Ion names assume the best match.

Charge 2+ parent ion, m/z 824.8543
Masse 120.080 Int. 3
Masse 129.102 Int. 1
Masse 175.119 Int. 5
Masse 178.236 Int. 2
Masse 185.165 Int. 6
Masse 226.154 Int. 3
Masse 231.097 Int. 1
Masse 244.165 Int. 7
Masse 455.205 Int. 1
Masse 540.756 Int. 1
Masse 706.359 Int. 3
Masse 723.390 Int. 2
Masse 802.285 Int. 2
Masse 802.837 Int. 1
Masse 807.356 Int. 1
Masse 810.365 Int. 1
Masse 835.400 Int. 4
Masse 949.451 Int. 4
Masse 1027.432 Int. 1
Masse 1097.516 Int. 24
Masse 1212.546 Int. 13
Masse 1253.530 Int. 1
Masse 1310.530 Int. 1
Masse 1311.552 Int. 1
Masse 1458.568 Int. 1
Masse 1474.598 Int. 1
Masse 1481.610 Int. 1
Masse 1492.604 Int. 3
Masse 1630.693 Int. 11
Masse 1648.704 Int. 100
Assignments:
- y_1 +R, 175.119
- y_6, 723.390
- y_9 +MNE, 1097.516
- y_10 +D, 1212.546
- b_13, 1474.598
- y_6-17, 706.359
- y_7-17, 835.400
- y_8-17, 949.451
- precursor, 1648.704
- imm(F), 120.080
Proposed peptide: SSFDDMNEGTSFRR
Confidence: good, 90%
Alternative assignments: nothing close
Molecular formula: C67H101N21O26S; Theoretical neutral mass: 1647.6947 Da; Error: -0.4 ppm; Bond coverage: 4 of 13; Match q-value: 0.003; Protein: 2-oxoglutarate dehydrogenase, mitochondrial (LOC113495459, A0A7E5VP95); Precursor neutral mass: 1647.694 Da; Stretches of unproven order: S1-D4, M6-E8, G9-R13

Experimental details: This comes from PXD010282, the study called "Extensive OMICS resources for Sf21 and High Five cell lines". Species in the dataset: Spodoptera frugiperda and Trichoplusia ni. Sample conditions: strain: High Five; material: cells; extract: tryptic peptides, high pH reversed-phase prefractionated; method: MaxQuant Andromeda peak list, HCD FTMS. Protein digestion was performed with trypsin. Charge deconvolution was applied to those fragments whose charge was readable.